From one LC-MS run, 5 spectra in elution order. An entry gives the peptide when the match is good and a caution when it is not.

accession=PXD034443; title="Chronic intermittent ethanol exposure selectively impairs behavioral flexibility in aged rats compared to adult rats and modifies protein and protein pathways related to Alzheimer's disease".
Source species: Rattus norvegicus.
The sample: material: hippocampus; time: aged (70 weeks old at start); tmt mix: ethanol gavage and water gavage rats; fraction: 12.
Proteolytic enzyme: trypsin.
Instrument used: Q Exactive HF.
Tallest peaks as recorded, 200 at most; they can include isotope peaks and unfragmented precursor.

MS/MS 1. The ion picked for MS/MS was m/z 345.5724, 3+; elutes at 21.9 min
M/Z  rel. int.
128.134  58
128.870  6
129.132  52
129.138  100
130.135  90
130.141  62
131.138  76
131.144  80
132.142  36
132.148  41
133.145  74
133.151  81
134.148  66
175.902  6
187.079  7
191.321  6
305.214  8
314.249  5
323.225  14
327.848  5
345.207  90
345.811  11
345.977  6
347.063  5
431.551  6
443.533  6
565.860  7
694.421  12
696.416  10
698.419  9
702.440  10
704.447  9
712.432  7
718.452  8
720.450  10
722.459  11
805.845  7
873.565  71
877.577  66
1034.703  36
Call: none found

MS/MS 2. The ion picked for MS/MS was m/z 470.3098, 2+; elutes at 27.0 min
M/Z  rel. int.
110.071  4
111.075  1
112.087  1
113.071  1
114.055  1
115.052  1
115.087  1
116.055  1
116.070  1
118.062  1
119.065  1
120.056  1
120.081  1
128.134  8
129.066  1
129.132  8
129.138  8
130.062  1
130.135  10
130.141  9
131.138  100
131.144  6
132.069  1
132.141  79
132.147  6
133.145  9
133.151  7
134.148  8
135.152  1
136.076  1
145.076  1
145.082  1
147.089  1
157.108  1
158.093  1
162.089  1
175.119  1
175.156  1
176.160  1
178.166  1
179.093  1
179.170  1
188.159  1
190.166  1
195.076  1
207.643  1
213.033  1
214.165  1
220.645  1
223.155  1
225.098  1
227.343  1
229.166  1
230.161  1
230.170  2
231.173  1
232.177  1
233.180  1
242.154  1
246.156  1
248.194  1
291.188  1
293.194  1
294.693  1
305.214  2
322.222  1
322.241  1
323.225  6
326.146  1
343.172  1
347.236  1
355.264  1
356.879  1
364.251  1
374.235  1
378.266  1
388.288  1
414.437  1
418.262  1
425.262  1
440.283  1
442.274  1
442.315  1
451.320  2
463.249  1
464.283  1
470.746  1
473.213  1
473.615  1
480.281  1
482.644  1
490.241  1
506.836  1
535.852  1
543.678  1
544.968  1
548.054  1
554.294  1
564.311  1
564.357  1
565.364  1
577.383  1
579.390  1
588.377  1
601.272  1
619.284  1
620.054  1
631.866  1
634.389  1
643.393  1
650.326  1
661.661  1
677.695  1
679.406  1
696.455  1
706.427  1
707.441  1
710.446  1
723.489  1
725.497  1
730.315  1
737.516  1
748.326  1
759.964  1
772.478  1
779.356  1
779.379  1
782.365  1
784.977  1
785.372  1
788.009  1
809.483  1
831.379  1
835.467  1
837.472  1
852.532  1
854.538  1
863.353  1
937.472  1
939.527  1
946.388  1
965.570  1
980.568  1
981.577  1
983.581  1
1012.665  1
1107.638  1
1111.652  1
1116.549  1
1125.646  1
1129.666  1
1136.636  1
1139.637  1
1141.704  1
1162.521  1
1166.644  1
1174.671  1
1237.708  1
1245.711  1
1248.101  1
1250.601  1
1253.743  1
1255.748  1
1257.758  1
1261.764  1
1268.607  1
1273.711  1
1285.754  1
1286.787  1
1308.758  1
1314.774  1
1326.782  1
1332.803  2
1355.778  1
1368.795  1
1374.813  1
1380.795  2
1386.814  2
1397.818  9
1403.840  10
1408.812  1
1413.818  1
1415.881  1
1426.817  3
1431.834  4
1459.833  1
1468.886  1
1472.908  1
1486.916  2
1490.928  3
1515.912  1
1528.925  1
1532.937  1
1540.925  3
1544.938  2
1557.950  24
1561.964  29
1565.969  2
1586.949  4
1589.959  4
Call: no confident match

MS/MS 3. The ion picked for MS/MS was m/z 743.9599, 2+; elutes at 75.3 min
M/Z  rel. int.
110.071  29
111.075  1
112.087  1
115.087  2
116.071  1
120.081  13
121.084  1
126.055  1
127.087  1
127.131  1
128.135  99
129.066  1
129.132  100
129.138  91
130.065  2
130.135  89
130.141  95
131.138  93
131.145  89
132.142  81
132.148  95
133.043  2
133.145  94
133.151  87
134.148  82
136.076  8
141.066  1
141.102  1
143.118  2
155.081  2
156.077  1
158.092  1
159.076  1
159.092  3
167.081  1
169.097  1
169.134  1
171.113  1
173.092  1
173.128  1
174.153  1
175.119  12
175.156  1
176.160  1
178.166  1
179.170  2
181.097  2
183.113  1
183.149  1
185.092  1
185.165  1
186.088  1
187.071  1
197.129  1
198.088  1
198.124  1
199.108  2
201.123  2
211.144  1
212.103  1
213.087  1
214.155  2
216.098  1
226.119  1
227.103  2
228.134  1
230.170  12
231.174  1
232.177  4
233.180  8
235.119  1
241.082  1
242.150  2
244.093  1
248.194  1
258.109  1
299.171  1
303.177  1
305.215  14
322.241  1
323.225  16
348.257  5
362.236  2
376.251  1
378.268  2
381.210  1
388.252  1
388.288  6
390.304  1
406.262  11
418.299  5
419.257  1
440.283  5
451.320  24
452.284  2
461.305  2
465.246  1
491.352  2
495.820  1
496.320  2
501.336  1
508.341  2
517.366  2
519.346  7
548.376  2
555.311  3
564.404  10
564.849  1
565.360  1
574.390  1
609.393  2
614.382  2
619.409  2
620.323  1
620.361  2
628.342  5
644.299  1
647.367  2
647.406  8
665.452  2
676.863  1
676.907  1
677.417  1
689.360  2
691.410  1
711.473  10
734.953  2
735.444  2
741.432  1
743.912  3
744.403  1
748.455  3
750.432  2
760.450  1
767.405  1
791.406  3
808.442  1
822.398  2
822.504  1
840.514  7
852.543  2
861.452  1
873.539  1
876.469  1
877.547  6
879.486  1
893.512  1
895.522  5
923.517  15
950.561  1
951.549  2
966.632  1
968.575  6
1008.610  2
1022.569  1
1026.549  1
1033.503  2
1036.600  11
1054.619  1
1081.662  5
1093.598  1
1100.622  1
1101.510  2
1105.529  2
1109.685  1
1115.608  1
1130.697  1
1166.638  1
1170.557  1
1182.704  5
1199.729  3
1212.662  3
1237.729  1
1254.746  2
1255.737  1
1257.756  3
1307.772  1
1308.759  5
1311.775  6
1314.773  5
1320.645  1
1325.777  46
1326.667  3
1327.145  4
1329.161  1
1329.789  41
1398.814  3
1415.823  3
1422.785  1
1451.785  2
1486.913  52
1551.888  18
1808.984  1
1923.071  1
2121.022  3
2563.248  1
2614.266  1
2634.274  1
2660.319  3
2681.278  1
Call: [TMTpro]-LTQEFLK[TMTpro]
Confidence in the match: weak
Next best: -
Ions assigned: 120.081 -> immonium F | 121.084 -> immonium F iso1 | 127.131 -> tag reporter | 128.135 -> tag reporter | 129.132 -> tag reporter | 129.138 -> tag reporter | 130.135 -> tag reporter | 130.141 -> tag reporter | 131.138 -> tag reporter | 131.145 -> tag reporter | 132.142 -> tag reporter | 132.148 -> tag reporter | 133.145 -> tag reporter | 133.151 -> tag reporter | 134.148 -> tag reporter | 305.215 -> cleaved tag | 390.304 -> a1 | 418.299 -> b1 | 451.320 -> y1 | 491.352 -> a2 | 501.336 -> b2-H2O | 519.346 -> b2 | 564.404 -> y2 | 619.409 -> a3 | 647.406 -> b3 | 711.473 -> y3 | 734.953 -> precursor-H2O 2+ | 735.444 -> precursor-NH3 2+ | 822.504 -> y4-H2O | 840.514 -> y4 | 895.522 -> a5 | 923.517 -> b5 | 950.561 -> y5-H2O | 951.549 -> y5-NH3 | 968.575 -> y5 | 1008.610 -> a6 | 1036.600 -> b6 | 1486.913 -> precursor

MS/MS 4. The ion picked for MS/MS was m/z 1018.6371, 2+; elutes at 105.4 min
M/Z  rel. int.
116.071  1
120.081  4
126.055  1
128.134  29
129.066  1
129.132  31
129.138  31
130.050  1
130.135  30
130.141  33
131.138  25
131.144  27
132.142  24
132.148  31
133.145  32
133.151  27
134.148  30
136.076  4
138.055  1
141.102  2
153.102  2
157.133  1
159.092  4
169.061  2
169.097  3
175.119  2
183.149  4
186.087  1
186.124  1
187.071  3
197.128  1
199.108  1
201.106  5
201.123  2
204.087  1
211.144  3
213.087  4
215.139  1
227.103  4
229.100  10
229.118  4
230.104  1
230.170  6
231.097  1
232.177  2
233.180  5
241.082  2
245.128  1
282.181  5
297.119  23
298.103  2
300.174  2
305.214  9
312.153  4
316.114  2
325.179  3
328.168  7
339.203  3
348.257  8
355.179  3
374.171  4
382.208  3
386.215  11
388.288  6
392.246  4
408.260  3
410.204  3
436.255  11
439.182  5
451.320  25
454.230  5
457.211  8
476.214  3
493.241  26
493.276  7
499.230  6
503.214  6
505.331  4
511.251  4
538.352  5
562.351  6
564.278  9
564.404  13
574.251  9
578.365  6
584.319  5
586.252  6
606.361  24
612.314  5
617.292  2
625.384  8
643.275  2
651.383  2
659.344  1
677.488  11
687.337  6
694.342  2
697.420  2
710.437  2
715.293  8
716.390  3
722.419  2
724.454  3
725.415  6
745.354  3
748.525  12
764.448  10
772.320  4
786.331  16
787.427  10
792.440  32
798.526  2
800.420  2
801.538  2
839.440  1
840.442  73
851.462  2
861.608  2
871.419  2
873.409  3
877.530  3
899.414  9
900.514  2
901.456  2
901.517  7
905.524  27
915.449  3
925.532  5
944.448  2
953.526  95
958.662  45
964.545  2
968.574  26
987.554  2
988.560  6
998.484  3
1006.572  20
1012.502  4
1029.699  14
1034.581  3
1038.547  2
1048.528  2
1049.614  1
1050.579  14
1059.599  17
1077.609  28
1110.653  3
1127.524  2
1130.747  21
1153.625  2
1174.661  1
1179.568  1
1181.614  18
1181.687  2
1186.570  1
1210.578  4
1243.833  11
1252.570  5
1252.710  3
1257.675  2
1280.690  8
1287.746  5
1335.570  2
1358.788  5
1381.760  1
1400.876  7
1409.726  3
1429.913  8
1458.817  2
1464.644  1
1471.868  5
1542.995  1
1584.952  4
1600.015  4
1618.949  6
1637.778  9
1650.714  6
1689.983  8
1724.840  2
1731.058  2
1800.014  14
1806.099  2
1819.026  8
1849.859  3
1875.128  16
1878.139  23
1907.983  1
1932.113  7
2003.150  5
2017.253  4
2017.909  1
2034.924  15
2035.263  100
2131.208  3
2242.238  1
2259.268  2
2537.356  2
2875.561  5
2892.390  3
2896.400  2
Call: unknown

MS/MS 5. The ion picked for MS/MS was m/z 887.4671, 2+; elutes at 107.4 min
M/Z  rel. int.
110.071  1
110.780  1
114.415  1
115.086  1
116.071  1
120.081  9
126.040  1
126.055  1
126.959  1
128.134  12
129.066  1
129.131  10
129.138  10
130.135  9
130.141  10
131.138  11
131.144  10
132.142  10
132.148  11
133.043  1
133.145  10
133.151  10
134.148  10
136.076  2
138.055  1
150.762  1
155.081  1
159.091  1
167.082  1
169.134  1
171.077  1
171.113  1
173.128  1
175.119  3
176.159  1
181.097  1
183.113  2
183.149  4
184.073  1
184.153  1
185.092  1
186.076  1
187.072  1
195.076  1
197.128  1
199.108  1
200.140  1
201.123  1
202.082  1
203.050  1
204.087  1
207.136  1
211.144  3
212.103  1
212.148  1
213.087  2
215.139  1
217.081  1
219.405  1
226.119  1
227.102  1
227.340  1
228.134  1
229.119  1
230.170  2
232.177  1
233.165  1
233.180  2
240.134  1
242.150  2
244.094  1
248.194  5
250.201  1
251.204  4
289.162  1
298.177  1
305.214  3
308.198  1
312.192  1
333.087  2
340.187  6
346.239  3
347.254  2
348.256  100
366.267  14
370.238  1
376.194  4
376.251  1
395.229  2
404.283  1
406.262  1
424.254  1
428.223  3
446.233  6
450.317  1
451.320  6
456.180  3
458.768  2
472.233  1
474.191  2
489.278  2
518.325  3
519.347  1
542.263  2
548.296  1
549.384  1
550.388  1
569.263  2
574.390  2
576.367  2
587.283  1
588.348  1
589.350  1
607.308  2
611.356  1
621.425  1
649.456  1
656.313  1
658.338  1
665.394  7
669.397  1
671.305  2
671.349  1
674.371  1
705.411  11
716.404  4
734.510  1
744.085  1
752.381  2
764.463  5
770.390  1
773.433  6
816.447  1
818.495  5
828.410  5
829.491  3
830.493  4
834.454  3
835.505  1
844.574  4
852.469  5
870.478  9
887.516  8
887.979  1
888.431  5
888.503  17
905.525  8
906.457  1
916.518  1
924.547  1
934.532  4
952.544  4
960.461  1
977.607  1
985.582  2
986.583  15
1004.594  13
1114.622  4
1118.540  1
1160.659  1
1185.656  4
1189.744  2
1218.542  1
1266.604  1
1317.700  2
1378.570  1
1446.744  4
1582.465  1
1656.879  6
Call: unknown
Part of the spectrum fits: [TMTpro]-TLGEISVPIEMAEGVLQVLSNR, charge 3, m/z 887.16; its peaks: 175.119 -> y1 | 289.162 -> y2 | 376.194 -> y3 | 489.278 -> y4 | 519.347 -> b2 | 576.367 -> b3 | 588.348 -> y5 | 705.411 -> b4 | 716.404 -> y6 | 818.495 -> b5 | 829.491 -> y7 | 905.525 -> b6 | 985.582 -> y9 | 1004.594 -> b7 | 1114.622 -> y10 | 1185.656 -> y11